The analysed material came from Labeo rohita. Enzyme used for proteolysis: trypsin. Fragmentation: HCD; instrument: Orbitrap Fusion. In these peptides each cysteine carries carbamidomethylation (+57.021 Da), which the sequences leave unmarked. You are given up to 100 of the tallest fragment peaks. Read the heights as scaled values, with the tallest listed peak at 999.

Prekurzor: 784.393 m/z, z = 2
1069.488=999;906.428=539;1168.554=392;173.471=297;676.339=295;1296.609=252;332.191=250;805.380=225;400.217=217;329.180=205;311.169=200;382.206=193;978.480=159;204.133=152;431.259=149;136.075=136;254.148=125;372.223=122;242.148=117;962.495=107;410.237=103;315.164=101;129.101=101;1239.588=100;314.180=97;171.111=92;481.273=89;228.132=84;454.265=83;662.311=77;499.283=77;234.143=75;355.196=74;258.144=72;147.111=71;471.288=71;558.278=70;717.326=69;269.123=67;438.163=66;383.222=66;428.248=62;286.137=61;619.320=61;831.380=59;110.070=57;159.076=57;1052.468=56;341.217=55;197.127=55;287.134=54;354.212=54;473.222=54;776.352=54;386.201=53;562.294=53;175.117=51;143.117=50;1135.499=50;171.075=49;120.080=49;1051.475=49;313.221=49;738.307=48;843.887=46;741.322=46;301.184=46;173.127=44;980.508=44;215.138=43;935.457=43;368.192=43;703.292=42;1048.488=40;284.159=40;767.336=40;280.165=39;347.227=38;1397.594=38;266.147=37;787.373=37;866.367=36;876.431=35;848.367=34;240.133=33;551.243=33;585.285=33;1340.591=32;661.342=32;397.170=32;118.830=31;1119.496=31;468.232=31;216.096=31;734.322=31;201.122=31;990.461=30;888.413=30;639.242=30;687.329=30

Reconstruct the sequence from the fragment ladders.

Given a precursor m/z of 784.393 and a charge of 2+, the neutral mass equals 1566.771 Da.

The y series goes from the C-terminus, and its starting value is water plus a proton (19.018):
y1 147.111: +128.093 = K
y2 204.133: +57.022 = G
y3 332.191: +128.058 = Q
y4 431.259: +99.068 = V
y5 562.294: +131.035 = M
y6 619.320: +57.026 = G
y7 676.339: +57.019 = G
y8 805.380: +129.041 = E
y9 906.428: +101.048 = T
y10 1069.488: +163.060 = Y
y11 1168.554: +99.066 = V
y12 1239.588: +71.034 = A
y13 1296.609: +57.021 = G
What remains between the final y ion and the whole peptide (MH+)? 271.17 = a gap that this step does not resolve

b-ion series, N-terminus onward, starting at 1.007 (a proton):
b2 159.076: +158.069 = possibly A + S, or G + T
b4 329.180: +170.104 = possibly A + V, or G + L/I
b5 400.217: +71.037 = A
b6 499.283: +99.066 = V

Joining the ladders at b 159.076 and y 1296.609: 113.10 = L/I

Partial sequence: [158.069 Da]LGAVYTEGGMVQGK. I and L are not distinguished.

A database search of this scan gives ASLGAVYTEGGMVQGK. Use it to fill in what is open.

158.069 Da is AS, whose residues add up to 158.069.
The peptide's calculated mass is 1566.771 Da.

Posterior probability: 99%
Matched peaks: y1-H2O (129.10); immonium Y (136.08); int. LG-CO (143.12); y1 (147.11); b2 (159.08); int. LG (171.11); int. SL-CO (173.13); int. SL (201.12); y2 (204.13); int. VQ (228.13); int. SLG-H2O (240.13); int. LGA (242.15); b3-H2O (254.15); int. SLG (258.14); a4 (301.18); b4-H2O (311.17); y3-H2O (314.18); y3-NH3 (315.16); b4 (329.18); y3 (332.19); int. LGAV (341.22); a5 (372.22); b5-H2O (382.21); b5 (400.22); y4 (431.26); a6 (471.29); b6-H2O (481.27); b6 (499.28); y5 (562.29); y6 (619.32); y7 (676.34); y8-H2O (787.37); y8 (805.38); y9-H2O (888.41); y9 (906.43); y10-H2O (1051.48); y10-NH3 (1052.47); y10 (1069.49); b12-H2O (1119.50); y11 (1168.55); y12 (1239.59); y13 (1296.61)